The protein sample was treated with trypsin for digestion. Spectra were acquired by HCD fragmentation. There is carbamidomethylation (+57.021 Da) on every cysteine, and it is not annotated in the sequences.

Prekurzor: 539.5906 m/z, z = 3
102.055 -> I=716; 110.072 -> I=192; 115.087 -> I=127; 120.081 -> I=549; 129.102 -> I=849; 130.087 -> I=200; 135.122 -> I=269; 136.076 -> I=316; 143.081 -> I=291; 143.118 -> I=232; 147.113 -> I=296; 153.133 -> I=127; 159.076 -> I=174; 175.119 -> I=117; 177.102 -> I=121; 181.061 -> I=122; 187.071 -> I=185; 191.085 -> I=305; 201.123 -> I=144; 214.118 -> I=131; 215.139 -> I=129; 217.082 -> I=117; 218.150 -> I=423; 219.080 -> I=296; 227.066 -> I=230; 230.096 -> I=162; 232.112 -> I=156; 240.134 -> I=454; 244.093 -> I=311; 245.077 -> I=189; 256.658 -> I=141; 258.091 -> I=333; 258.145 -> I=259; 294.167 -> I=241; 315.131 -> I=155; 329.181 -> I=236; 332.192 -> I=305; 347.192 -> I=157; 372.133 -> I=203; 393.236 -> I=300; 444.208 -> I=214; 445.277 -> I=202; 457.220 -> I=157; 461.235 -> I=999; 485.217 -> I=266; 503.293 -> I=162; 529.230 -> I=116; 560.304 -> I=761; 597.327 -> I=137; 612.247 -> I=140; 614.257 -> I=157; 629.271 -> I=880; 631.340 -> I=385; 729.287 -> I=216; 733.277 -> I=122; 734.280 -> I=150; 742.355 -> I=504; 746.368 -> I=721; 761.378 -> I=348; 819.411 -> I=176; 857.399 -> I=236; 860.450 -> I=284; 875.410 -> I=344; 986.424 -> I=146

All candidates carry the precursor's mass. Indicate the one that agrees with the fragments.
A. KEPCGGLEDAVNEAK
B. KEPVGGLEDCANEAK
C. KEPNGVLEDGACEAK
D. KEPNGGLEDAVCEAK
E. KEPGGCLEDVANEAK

Choose A, KEPCGGLEDAVNEAK. Totals of matched b and y ions: 13 for A, 5 for B, 4 for C, 4 for D and 11 for E.

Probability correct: 99%
What each peak is: 147.11 y1+, 218.15 y2+, 347.19 y3+, 461.24 y4+, 560.30 y5+, 631.34 y6+, 746.37 y7+, 875.41 y8+, 258.15 b2+, 629.27 b6+, 742.36 b7+, 986.42 b9+, 529.23 b10++, 129.10 y1-H2O+, 130.09 y1-NH3+, 201.12 y2-NH3+, 329.18 y3-H2O+, 444.21 y4-NH3+, 857.40 y8-H2O+, 240.13 b2-H2O+, 612.25 b6-NH3+, 159.08 int(DA-CO), 187.07 int(DA), 214.12 int(VN), 217.08 int(ED-CO), 227.07 int(ED-H2O), 230.10 int(PC-CO), 244.09 int(NE), 245.08 int(ED), 258.09 int(PC), 315.13 int(NEA), 372.13 int(PCGG), 485.22 int(PCGGL), 614.26 int(PCGGLE), 102.06 Imm-E